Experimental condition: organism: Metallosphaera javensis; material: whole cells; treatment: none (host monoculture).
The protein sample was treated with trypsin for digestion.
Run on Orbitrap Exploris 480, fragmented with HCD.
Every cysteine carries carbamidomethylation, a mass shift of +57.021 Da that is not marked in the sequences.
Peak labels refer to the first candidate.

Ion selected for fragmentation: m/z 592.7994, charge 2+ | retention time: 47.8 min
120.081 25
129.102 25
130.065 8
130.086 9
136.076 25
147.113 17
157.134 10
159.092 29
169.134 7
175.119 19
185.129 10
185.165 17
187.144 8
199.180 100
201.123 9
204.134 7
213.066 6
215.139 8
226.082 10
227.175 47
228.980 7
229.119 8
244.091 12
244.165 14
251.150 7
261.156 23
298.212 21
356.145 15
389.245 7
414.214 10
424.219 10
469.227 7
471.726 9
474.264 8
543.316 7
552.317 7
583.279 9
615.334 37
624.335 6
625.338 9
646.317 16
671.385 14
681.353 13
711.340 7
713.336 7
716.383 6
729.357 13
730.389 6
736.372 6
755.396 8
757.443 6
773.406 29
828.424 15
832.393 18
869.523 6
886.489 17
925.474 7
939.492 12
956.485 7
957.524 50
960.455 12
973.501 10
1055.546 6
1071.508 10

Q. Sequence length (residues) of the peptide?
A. A total of 9 residues.

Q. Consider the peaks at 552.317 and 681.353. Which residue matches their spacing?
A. Gap: 129.036 | Match: glutamate (E) | Residue mass: 129.043

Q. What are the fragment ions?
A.
- 175.12: y1
- 389.25: y3
- 552.32: y4
- 681.35: y5
- 828.42: y6
- 956.49: y7
- 1071.51: y8
- 229.12: b2
- 201.12: a2
- 120.08: imm. F
- 136.08: imm. Y

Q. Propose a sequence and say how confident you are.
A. LDQFEYLTR, very strong
Another precursor seems to contribute: IIALGTPEELK/2 at m/z 592.35, with y1 147.11, b2 227.18, b3 298.21, y5 615.33, y6 716.38, y7 773.41, y8 886.49, y9 957.52